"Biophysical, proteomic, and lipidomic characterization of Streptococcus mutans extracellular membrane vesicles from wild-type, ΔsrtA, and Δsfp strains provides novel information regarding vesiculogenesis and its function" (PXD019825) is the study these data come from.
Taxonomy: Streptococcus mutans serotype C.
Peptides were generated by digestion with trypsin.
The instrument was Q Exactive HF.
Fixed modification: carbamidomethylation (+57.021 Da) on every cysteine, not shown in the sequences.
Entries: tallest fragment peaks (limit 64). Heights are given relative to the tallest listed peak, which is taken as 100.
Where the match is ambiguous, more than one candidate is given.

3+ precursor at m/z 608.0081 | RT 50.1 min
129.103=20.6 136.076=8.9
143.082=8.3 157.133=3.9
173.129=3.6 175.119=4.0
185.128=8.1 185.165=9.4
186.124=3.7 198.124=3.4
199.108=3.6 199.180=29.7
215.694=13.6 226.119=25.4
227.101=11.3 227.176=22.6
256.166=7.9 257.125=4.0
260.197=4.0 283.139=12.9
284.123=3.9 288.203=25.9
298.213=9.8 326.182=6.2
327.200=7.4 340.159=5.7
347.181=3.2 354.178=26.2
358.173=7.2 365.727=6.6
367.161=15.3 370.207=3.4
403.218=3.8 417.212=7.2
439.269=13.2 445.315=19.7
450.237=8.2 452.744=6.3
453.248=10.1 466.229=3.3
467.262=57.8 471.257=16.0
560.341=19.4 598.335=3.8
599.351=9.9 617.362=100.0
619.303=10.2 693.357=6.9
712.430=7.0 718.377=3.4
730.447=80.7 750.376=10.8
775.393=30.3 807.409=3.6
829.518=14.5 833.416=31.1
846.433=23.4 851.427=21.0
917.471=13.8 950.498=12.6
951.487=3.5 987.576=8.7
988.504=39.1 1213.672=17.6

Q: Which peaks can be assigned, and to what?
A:
260.197: y2 +LK
445.315: y4 +GK
560.341: y5 +D
617.362: y6 +G
730.447: y7 +I
365.727: y7^2+
829.518: y8 +V
987.576: y10 +GT
1213.672: y12 +PE
143.082: b2 +AA
129.103: y1-H2O
599.351: y6-H2O
712.430: y7-H2O
598.335: y12-H2O^2+
257.125: int(QGA)
283.139: int(PQG)
284.123: int(PEG)
354.178: int(APQG)
358.173: int(GDGK)
370.207: int(QGAI)
467.262: int(PQGAI)

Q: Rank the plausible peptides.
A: AAPQGAIPEGTVIGDGKLK, probability 99%

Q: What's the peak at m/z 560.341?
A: m/z 560.341 is due to y5, that is, the last 5 residues (DGKLK), charge 1+.

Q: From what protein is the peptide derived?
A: PTS system mannose-specific EIIAB component (IGS65_009095, A0AAX1K2V9), residues 151 to 169.